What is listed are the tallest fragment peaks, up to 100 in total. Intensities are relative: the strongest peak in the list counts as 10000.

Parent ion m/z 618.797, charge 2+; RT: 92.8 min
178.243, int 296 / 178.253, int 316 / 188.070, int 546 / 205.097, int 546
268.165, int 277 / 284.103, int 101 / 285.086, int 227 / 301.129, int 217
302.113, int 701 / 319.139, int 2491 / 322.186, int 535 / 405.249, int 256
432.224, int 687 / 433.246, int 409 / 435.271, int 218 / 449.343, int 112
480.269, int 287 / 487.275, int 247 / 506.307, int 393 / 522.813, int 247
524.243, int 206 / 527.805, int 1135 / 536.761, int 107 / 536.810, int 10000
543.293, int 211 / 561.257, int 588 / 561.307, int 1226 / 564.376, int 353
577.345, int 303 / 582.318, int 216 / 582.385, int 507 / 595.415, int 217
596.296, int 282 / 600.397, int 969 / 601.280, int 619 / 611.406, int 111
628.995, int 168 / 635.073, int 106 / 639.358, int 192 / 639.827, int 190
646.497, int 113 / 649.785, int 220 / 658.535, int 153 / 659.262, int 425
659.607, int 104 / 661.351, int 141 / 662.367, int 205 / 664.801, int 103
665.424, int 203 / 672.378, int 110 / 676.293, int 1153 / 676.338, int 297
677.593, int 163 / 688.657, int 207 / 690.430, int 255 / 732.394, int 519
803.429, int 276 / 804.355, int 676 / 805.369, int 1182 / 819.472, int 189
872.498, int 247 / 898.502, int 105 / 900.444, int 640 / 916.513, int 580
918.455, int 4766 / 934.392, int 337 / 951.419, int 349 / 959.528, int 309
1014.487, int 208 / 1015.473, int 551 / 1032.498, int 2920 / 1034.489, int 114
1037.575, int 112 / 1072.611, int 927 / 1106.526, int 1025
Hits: {"ATLFQDEINW": "99%"}
Modified residues: none | Monoisotopic mass: 1235.5823 Da | Share of listed intensity explained: 43% | Bond coverage: 6 of 9 | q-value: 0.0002 | Source protein: Ubiquitin carboxyl-terminal hydrolase 11 (USP11, P51784) | Protein positions: 134-143 | Neutral mass: 1235.579 Da
Assignments: {"b8": 918.455, "b9": 1032.498, "y2": 319.139, "b5": 561.307, "b7": 805.369, "y5": 676.293, "y2-NH3": 302.113, "y3": 432.224, "y6": 804.355, "b8-H2O": 900.444, "b9-NH3": 1015.473, "y1": 205.097, "y5-NH3": 659.262, "b4": 433.246, "y7": 951.419, "y7-NH3": 934.392, "b3-H2O": 268.165, "a4": 405.249, "y2-H2O": 301.129, "b5-H2O": 543.293, "b9-H2O": 1014.487}

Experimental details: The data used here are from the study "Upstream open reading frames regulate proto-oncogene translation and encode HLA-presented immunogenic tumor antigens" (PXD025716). Species: Homo sapiens. Conditions of this sample: material: CD34-enriched hematopoietic progenitor cells from mobilized blood; clinical group: benign (no hematological malignancy); extract: HLA class I peptides (W6/32 immunoaffinity); method: nano-LC-MS/MS, Orbitrap Fusion Lumos, CID, positive. Undigested sample; no protease applied. Acquired with CID fragmentation.